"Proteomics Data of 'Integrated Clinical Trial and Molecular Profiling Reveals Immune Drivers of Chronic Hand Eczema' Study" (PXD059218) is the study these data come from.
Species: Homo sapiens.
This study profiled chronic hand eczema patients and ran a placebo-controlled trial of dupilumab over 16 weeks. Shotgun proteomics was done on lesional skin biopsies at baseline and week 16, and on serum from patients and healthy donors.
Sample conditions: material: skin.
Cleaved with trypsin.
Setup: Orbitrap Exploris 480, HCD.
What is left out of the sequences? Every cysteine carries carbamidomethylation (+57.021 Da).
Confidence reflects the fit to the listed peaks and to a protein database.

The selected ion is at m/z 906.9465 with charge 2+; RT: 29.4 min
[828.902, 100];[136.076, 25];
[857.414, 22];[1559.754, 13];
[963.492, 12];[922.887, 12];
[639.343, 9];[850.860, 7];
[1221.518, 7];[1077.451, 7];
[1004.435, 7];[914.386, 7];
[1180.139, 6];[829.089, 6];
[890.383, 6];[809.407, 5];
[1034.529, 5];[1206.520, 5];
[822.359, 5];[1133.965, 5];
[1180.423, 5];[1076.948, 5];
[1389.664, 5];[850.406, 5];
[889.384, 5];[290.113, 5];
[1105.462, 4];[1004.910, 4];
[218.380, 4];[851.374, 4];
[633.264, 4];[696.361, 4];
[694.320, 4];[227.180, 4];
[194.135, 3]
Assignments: 136.076 imm Y, 850.406 b7, 963.492 b8
Hits:
* YDNLSRTIM[+15.9949]ASIQER: 60%
Measured neutral mass: 1811.878 Da